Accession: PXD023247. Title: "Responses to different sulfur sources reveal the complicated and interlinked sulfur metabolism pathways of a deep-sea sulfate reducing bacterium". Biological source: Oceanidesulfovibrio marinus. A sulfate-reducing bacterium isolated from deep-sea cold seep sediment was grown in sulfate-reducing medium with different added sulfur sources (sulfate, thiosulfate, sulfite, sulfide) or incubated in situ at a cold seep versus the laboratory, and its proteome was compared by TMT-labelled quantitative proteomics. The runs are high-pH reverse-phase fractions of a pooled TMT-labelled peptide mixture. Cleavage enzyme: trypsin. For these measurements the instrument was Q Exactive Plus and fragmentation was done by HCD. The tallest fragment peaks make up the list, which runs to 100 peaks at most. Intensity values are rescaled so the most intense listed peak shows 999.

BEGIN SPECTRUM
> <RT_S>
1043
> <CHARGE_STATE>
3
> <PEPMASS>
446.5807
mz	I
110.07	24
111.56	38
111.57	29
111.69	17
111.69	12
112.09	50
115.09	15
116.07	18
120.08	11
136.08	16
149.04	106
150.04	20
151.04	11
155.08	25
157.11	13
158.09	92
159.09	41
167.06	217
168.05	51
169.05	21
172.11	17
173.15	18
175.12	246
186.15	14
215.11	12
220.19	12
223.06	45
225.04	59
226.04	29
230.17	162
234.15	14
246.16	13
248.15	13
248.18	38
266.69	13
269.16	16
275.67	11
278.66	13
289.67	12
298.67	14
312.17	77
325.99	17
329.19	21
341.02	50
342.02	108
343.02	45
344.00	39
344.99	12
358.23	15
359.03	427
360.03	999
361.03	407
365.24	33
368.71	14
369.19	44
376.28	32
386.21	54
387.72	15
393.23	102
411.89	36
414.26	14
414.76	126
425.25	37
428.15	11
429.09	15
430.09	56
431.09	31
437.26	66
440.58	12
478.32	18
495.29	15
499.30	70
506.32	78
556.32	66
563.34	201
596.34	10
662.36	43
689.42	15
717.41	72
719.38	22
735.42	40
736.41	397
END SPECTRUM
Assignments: 175.12 (y1 +R), 556.32 (y5), 278.66 (y5++), 358.23 (b1 +[TMT6plex]-Q), 495.29 (b2 +H), 248.15 (b2++), 596.34 (b3 +T), 298.67 (b3++), 157.11 (y1-H2O), 158.09 (y1-NH3), 289.67 (b3-H2O++), 440.58 (precursor-H2O+++), 110.07 (imm(H)), 112.09 (imm(R-NH3)), 159.09 (imm(W)), 230.17 (whole tag)
Best hit: [TMT6plex]-QHTWPGNIR
Probability: 90%
Close rivals: none
Elemental formula: C57[13C]4H93N18[15N]O15
Precursor error: -0.0 ppm
Protein: Hydrogenase (DQK91_14380, A0A6P1ZEV2)
Location: 408-416
Taxon: Oceanidesulfovibrio marinus
Precursor neutral mass: 1336.720 Da